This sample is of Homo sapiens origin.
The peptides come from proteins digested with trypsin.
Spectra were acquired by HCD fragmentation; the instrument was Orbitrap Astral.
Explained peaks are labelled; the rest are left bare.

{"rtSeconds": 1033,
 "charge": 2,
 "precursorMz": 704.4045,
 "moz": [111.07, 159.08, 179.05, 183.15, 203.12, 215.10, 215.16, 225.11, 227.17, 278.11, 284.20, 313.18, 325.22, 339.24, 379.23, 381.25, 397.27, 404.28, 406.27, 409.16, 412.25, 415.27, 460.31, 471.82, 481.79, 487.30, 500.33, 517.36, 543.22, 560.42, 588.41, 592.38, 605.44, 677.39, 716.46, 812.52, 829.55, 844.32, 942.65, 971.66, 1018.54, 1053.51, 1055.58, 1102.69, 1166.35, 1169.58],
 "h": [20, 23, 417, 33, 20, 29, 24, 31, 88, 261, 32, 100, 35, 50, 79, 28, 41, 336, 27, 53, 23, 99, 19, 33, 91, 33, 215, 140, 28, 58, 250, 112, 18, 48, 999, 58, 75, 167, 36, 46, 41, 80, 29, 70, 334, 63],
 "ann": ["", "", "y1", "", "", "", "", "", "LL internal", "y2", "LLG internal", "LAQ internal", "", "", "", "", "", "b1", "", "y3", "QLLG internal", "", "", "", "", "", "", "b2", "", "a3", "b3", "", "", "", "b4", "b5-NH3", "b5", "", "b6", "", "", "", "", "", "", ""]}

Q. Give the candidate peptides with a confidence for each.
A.
1) [+304.2071]-VLAQLLGMVC[+57.0215], 0.99

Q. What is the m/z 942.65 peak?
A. m/z 942.65 is due to b6, that is, the first 6 residues (VLAQLL), charge 1+.

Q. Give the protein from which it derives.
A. V-type proton ATPase subunit G 2 (ATP6V1G2, O95670), residues 95 to 104.